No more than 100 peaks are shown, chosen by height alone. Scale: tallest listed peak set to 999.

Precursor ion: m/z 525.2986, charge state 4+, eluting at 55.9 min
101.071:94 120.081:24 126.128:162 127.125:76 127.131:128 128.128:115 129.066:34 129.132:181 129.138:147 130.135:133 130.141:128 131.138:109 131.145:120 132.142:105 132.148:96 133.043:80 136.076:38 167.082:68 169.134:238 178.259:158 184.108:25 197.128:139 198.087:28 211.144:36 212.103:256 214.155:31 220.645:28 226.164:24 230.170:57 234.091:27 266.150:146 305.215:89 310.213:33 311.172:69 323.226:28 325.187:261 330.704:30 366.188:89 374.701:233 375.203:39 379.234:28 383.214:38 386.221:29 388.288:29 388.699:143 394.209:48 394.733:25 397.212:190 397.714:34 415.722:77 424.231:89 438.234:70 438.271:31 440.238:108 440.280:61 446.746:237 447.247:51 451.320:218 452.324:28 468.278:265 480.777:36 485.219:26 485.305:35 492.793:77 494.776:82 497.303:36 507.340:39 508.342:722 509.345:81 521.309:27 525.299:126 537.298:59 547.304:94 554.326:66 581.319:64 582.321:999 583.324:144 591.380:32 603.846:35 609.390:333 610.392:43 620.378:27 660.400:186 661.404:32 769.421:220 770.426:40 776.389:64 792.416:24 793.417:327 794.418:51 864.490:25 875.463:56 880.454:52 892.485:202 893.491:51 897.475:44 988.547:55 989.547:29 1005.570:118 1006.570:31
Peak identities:
- y(1), 451.320
- y(1)(2+), 226.164
- y(2), 508.342
- y(3), 609.390
- y(4), 769.421
- y(5), 897.475
- y(7)(2+), 547.304
- y(8)(2+), 603.846
- b(1), 468.278
- b(2), 582.321
- b(4), 793.417
- b(5), 892.485
- b(6), 1005.570
- y(3)-H2O, 591.380
- y(5)-NH3, 880.454
- y(5)-H2O(2+), 440.238
- b(4)-NH3, 776.389
- b(5)-NH3, 875.463
- b(6)-NH3, 988.547
- a(1), 440.280
- a(2), 554.326
- a(5), 864.490
- parent(4+), 525.299
- int(PV-CO), 169.134
- int(NP-CO), 184.108
- int(PV), 197.128
- int(LP), 211.144
- int(NP), 212.103
- int(VLP), 310.213
- int(PNV), 311.172
- int(PVQ), 325.187
- int(LPVQ), 438.271
- int(PVQC[Carbamidomethyl]), 485.219
- int(PNVLP), 521.309
- int(PNVLPV), 620.378
- immonium Q, 101.071
- immonium C(cam), 133.043
- immonium Y, 136.076
- cleaved tag, 305.215
- reporter, 126.128
- reporter, 127.125
- reporter, 127.131
- reporter, 128.128
- reporter, 129.132
- reporter, 129.138
- reporter, 130.135
- reporter, 130.141
- reporter, 131.138
- reporter, 131.145
- reporter, 132.142
- reporter, 132.148
- y(1) M+1, 452.324
- y(2) M+1, 509.345
- b(2) M+1, 583.324
- y(3) M+1, 610.392
- y(4) M+1, 770.426
- b(4) M+1, 794.418
- b(5) M+1, 893.491
- b(6)-NH3 M+1, 989.547
- b(6) M+1, 1006.570
Top hit: [TMTpro]-YNPNVLPVQC[Carbamidomethyl]TGK[TMTpro]
Probability correct: 0.99
Modified residues: a TMTpro tag on the N-terminus, carbamidomethylation on C10 and a TMTpro tag on K13 | Chemical formula: C81[13C]14H154N20[15N]4O26S | Precursor error: +5.5 ppm | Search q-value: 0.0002 | Protein: Sodium/potassium-transporting ATPase subunit beta-1 (Atp1b1, P14094) | Residues: 205-217 | Organism: Mus musculus | Measured neutral mass: 2097.165 Da

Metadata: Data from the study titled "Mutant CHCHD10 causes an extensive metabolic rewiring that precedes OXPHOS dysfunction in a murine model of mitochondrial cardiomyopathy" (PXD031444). The sample is from Mus musculus. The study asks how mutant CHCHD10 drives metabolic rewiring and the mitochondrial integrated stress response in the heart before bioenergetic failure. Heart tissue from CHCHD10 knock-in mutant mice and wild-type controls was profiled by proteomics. Experimental condition: material: heart. The protease here was trypsin. The fragmentation method was HCD, and the measurements were made on Orbitrap Fusion Lumos.